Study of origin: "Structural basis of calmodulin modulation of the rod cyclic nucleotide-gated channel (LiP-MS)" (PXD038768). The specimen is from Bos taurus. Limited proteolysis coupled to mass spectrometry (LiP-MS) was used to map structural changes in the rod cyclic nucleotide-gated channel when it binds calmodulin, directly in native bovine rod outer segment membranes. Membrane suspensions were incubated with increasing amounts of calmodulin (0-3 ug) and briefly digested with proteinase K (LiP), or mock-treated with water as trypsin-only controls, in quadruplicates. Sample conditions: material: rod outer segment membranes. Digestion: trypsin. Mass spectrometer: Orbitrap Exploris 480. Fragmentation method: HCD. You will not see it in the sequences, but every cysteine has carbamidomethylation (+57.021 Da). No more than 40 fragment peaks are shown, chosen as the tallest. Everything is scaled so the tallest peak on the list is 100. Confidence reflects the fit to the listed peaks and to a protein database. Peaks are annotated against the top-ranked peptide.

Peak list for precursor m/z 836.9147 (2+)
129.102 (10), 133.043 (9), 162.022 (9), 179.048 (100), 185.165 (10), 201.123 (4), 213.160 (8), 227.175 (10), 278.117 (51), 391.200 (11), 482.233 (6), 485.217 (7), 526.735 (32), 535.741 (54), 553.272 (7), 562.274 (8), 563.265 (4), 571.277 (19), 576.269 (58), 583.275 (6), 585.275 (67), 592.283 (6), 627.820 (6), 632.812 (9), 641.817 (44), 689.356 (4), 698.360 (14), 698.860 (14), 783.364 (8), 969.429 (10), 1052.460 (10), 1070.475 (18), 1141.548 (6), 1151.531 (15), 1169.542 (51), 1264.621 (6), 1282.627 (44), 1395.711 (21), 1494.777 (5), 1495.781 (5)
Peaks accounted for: y1 = 179.048, y2 = 278.117, y3 = 391.200, b4 = 482.233, b5 = 553.272, b7 = 783.364, b9 = 969.429, b9^2+ = 485.217, b10 = 1070.475, b10^2+ = 535.741, b11 = 1169.542, b11^2+ = 585.275, b12 = 1282.627, b12^2+ = 641.817, b13 = 1395.711, b13^2+ = 698.360, b14 = 1494.777, b10-H2O = 1052.460, b10-H2O^2+ = 526.735, b11-H2O = 1151.531, b11-H2O^2+ = 576.269, b12-H2O = 1264.621, b12-H2O^2+ = 632.812, b13-H2O^2+ = 689.356, a11 = 1141.548, VI-CO internal = 185.165, TV internal = 201.123, VI internal = 213.160, IL internal = 227.175, immonium C(cam) = 133.043, b13^2+ isotope = 698.860, b14 isotope = 1495.781
Best hit: KSEHATEGETVILVC - confident
Modifications: only the fixed ones
Chemical formula: C70H117N19O26S
Calculated monoisotopic mass: 1671.8138 Da
Precursor error: +0.6 ppm
Intensity explained: 91%
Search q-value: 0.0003
From protein: Basigin (BSG, A0AAA9SSZ2)
Taxon: Bos taurus
Measured neutral mass: 1671.815 Da
Order not fixed by the main ion series: K1-H4, T6-E7, G8-E9